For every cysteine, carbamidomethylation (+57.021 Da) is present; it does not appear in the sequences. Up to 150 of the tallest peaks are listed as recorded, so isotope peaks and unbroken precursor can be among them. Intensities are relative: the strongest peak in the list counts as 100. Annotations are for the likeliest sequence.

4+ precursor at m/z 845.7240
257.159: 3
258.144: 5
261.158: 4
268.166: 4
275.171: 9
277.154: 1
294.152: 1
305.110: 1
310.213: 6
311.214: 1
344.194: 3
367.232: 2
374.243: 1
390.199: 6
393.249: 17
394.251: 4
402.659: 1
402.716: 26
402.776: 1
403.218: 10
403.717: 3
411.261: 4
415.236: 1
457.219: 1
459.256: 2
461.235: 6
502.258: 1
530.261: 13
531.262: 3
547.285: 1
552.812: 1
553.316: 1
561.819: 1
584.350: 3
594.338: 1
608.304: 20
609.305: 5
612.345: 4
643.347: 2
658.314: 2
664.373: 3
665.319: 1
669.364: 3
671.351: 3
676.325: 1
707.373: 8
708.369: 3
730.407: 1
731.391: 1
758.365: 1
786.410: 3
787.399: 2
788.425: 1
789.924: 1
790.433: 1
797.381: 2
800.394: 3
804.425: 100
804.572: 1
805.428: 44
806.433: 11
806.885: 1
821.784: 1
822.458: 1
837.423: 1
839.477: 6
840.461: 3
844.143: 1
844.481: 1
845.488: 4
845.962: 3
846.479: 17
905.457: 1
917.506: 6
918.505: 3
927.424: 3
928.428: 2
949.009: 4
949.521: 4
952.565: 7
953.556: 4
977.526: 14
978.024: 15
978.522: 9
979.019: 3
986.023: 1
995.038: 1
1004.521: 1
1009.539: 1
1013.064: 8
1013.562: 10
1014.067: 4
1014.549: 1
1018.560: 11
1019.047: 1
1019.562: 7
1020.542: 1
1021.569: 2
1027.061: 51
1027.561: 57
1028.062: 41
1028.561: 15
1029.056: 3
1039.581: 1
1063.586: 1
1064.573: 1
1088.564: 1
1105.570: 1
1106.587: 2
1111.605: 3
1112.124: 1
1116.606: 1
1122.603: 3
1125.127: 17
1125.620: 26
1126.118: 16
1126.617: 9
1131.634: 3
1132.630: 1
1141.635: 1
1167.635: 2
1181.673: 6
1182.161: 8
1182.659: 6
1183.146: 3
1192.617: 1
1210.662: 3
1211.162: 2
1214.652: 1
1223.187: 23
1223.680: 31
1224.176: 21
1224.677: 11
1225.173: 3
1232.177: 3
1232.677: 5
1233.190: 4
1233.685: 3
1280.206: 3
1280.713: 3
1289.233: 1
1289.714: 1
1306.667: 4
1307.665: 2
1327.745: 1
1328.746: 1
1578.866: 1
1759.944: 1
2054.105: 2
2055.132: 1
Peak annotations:
m/z 275.171: y2 +QK
m/z 390.199: y3 +D
m/z 461.235: y4 +A
m/z 608.304: y5 +F
m/z 707.373: y6 +V
m/z 804.425: y7 +P
m/z 402.716: y7²⁺
m/z 917.506: y8 +L
m/z 459.256: y8²⁺
m/z 1018.560: y9 +T
m/z 1131.634: y10 +L
m/z 1327.745: y12 +PV
m/z 664.373: y12²⁺
m/z 1214.652: y22²⁺
m/z 261.158: b2 +LF
m/z 374.243: b3 +I
m/z 612.345: b5 +TH
m/z 669.364: b6 +G
m/z 839.477: b8 +GL
m/z 952.565: b9 +L
m/z 1039.581: b10 +S
m/z 1759.944: b16
m/z 949.009: b17²⁺ +H
m/z 977.526: b18²⁺ +G
m/z 1027.061: b19²⁺ +V
m/z 1125.127: b21²⁺ +PV
m/z 1181.673: b22²⁺ +L
m/z 1232.177: b23²⁺ +T
m/z 821.784: b23³⁺
m/z 257.159: y2-H2O
m/z 258.144: y2-NH3
m/z 786.410: y7-H2O
m/z 787.399: y7-NH3
m/z 1111.605: y20-H2O²⁺
m/z 1112.124: y20-NH3²⁺
m/z 594.338: b5-H2O
m/z 1021.569: b10-H2O
m/z 561.819: b11-H2O²⁺
m/z 1578.866: b15-H2O
m/z 1223.187: b23-H2O²⁺
m/z 584.350: a5
m/z 277.154: internal-IY
m/z 310.213: internal-PVL
m/z 344.194: internal-PVF
m/z 411.261: internal-PVLT
m/z 415.236: internal-PVFA
m/z 457.219: internal-YHGV
m/z 530.261: internal-PVFAD
m/z 658.314: internal-PVFADQ
m/z 311.214: internal-PVL isotope
m/z 403.218: y7²⁺ isotope
m/z 403.717: y7²⁺ 2nd isotope
m/z 531.262: internal-PVFAD isotope
m/z 609.305: y5 isotope
m/z 805.428: y7 isotope
m/z 806.433: y7 2nd isotope
m/z 918.505: y8 isotope
m/z 978.024: b18²⁺ isotope
m/z 978.522: b18²⁺ 2nd isotope
m/z 979.019: b18²⁺ 3rd isotope
m/z 1019.562: y9 isotope
m/z 1027.561: b19²⁺ isotope
m/z 1028.062: b19²⁺ 2nd isotope
m/z 1028.561: b19²⁺ 3rd isotope
m/z 1125.620: b21²⁺ isotope
m/z 1126.118: b21²⁺ 2nd isotope
m/z 1126.617: b21²⁺ 3rd isotope
m/z 1132.630: y10 isotope
m/z 1223.680: b23-H2O²⁺ isotope
m/z 1224.176: b23-H2O²⁺ 2nd isotope
m/z 1224.677: b23-H2O²⁺ 3rd isotope
m/z 1232.677: b23²⁺ isotope
m/z 1233.190: b23²⁺ 2nd isotope
m/z 1233.685: b23²⁺ 3rd isotope
m/z 1328.746: y12 isotope
Peptide call: LFITHGGLLSTLETIYHGVPVLTLPVFADQK
ID confidence: 99%
Next best: none found
Theoretical neutral mass: 3378.8591 Da | Precursor mass error: +2.3 ppm | Cleavages seen: 20 of 30 | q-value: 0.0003 | Neutral mass: 3378.867 Da | Order not fixed by the main ion series: L1-F2, T4-H5, G7-L8, T11-Y16, P20-V21, Q30-K31

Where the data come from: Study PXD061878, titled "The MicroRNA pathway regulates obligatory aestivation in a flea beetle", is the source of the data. Source organism: Psylliodes chrysocephalus. Sample conditions: material: whole body, adult females (pool of 4). Digestion was done with trypsin. Data were collected with HCD fragmentation on Q Exactive.